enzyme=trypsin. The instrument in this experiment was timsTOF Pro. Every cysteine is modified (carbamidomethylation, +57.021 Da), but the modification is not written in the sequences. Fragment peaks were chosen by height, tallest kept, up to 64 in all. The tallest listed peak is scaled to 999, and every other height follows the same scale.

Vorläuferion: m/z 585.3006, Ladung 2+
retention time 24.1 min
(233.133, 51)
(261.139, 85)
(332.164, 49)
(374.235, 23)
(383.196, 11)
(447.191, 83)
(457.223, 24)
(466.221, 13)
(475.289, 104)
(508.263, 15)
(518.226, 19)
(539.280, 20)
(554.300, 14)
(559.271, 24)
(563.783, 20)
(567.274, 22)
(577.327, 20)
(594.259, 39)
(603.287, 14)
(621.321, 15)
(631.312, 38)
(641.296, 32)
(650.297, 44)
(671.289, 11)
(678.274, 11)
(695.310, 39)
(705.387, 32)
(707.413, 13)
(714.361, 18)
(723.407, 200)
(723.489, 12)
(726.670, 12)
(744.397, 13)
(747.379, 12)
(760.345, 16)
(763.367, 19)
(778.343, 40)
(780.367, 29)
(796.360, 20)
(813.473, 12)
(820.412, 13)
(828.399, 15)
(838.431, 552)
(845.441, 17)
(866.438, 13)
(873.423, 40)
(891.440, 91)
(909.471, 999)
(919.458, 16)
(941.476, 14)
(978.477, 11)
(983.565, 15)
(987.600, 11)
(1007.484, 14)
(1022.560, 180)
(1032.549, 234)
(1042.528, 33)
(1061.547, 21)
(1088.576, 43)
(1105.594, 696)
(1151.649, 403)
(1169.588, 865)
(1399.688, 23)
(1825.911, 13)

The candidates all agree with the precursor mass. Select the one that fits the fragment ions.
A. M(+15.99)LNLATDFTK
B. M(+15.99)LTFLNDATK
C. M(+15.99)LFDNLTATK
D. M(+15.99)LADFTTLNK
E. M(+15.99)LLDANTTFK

D

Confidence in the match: secure, 99%
Fragment annotation: a2 at 233.13, b3 at 332.16, y3 at 374.24, b4-CH4SO at 383.20, b4 at 447.19, y4 at 475.29, b5 at 594.26, b6-CH4SO at 631.31, b6 at 695.31, y6-H2O at 705.39, y6 at 723.41, b7-H2O at 778.34, b7 at 796.36, y7-H2O at 820.41, y7 at 838.43, b8-CH4SO at 845.44, b8-H2O at 891.44, y8 at 909.47, y9 at 1022.56, precursor at 1169.59